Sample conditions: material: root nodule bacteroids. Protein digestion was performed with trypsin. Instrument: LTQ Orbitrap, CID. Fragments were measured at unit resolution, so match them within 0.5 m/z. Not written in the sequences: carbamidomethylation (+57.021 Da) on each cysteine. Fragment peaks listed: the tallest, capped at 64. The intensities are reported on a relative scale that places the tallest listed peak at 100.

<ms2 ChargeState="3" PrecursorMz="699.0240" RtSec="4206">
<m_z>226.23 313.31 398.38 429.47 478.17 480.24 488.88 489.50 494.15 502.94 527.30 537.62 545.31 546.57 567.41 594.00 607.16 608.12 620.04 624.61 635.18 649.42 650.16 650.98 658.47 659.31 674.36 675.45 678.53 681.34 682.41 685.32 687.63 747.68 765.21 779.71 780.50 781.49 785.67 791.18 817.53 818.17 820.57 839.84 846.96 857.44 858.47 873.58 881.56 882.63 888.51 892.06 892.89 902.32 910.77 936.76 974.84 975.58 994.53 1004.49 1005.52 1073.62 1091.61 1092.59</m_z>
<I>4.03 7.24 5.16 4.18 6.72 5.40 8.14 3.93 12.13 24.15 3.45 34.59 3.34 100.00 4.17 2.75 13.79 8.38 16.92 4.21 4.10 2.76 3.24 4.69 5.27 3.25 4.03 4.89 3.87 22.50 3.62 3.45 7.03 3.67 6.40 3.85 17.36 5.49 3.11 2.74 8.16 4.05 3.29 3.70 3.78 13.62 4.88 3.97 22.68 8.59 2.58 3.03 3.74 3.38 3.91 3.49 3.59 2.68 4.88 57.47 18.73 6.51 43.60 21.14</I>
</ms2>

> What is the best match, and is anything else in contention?
1. SPKPGQDFFPLTVNYQEK: 99%

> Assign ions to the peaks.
[(681.34, "y5"), (780.50, "y6"), (881.56, "y7"), (994.53, "y8"), (1091.61, "y9"), (546.57, "y9++"), (620.04, "y10++"), (892.06, "y15++"), (313.31, "b3"), (857.44, "b8"), (502.94, "b9++"), (658.47, "b12++"), (494.15, "b9-H2O++ or b9-NH3++"), (1004.49, "b9 or y17++"), (781.49, "y6 isotope"), (858.47, "b8 isotope"), (882.63, "y7 isotope"), (1092.59, "y9 isotope")]

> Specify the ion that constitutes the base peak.
The m/z 546.57 peak is y9++, meaning the last 9 residues (PLTVNYQEK), charge 2+.

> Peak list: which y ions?
y5, y6, y7, y8, y9, y10 and y15.

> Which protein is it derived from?
Polyribonucleotide nucleotidyltransferase (pnp, A0A2Z4YH17, Rhizobium leguminosarum), residues 49 to 66.

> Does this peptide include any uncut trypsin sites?
None present.